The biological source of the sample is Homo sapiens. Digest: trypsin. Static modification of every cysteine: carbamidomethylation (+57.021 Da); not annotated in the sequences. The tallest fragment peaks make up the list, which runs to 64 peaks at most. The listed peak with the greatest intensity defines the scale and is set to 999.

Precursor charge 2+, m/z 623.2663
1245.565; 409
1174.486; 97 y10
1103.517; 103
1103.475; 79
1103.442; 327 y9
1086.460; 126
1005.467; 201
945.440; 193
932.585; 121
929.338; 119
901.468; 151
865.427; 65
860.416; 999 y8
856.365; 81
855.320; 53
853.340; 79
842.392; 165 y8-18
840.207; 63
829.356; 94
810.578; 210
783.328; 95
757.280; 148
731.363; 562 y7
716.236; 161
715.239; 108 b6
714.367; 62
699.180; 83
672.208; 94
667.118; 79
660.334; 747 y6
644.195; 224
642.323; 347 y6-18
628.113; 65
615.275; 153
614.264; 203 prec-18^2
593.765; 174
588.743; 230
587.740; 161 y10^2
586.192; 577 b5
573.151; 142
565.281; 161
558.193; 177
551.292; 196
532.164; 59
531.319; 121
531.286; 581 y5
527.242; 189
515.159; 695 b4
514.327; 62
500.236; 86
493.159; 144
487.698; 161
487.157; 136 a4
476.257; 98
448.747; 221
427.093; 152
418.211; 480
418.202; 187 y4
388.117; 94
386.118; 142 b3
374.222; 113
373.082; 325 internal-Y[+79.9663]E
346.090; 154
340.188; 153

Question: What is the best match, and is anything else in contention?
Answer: AAY[+79.9663]EAELGDAR
ID confidence: secure, 99%

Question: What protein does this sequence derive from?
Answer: Prelamin-A/C (LMNA, P02545), residues 79 to 89.

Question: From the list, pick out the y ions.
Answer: y4, y5, y6, y7, y8, y9 and y10.

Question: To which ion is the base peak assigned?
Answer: m/z 860.416 is identified as y8, representing the last 8 residues (EAELGDAR), charge 1+.

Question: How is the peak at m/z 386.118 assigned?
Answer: The ion observed at m/z 386.118 is b3. It represents the first 3 residues (AAY), charge 1+.